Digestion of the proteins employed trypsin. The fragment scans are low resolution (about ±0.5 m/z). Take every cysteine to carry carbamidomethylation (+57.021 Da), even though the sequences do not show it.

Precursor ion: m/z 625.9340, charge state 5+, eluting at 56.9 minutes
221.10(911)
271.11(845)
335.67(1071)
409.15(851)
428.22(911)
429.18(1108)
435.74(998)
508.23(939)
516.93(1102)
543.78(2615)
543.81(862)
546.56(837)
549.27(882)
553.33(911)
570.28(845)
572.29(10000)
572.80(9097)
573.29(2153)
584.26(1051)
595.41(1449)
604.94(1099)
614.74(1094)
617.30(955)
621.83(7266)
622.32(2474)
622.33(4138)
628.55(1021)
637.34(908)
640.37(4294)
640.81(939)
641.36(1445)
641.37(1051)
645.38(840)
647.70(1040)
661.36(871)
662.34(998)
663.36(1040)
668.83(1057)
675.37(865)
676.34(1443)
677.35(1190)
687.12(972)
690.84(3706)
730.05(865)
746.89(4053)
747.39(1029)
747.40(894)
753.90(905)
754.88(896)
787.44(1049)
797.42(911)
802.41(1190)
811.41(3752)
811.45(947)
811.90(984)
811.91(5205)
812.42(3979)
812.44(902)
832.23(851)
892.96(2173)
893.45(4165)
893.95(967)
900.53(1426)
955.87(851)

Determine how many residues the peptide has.
26 residues.

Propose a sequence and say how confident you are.
TFQDDKRLYIVLEYVVGGELFSHLRK
Probability correct: 0.90
Next best: none

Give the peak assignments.
- 553.33: y4
- 640.37: y5 +S
- 787.44: y6 +F
- 900.53: y7 +L
- 572.29: y10^2+ +GGE
- 621.83: y11^2+ +V
- 584.26: b9^2+
- 690.84: b11^2+ +IV
- 746.89: b12^2+ +L
- 811.91: b13^2+ +E
- 893.45: b14^2+ +Y
- 221.10: a2

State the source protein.
cAMP-dependent protein kinase catalytic subunit (EPK2, Q9SXP9), residues 88 to 113.

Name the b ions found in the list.
b9, b11, b12, b13 and b14.

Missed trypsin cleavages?
After K6, R7 and R25; 3 in total.

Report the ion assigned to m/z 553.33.
Identity of m/z 553.33: y4 - the last 4 residues (HLRK), charge 1+.